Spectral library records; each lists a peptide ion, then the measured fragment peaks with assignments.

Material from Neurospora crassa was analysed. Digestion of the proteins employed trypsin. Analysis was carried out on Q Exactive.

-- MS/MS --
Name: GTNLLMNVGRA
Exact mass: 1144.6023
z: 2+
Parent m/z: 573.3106
102.055  5
110.072  25
113.071  4
115.087  2
120.081  28
129.102  20
130.086  4
131.082  3 = a(2)
136.076  3
141.066  25 = b(2)-H2O
141.102  3
143.118  5
144.080  3
147.113  5
159.076  14 = b(2)
159.091  4
167.132  2
169.097  3
169.135  4
171.113  11
173.129  4
175.119  29
181.097  2
183.112  4
186.093  3
186.124  12
198.087  5
199.107  5
199.144  5
200.139  27
214.118  8
214.729  2
215.139  3
216.097  2
217.134  2
227.116  3
228.134  16
229.130  4 = y(2)-NH3
231.113  18
245.129  4
246.090  13
249.122  40
251.102  12
255.109  37 = b(3)-H2O
258.146  3
259.108  5
273.119  27 = b(3)
274.188  4
277.118  16
279.098  3
286.149  4 = y(3)-NH3
294.181  10
295.142  3
303.177  16 = y(3)
307.139  3
311.172  5 = internal TNL-H2O
313.151  8
316.795  2
323.170  5
329.180  3 = internal TNL
340.199  3
341.218  4 = internal NLL
345.161  3 = internal MNV
358.208  13 = a(4)
359.172  4 = internal LMN
368.195  4 = b(4)-H2O
373.255  5
383.232  2
386.203  12 = b(4)
386.986  2
398.245  2
399.744  14
401.287  3
402.245  12 = y(4)
426.236  8
436.259  3
445.251  3
454.265  10
458.241  4 = internal LMNV
471.290  3
482.282  3
486.340  5
499.275  3
516.289  33 = y(5)
558.278  3
576.289  17
595.265  3
600.381  26
611.322  2
647.328  100 = y(6)
689.373  11
701.431  26
760.412  79 = y(7)
798.481  56
869.516  22
873.480  17
987.526  9
Confidence: 0.99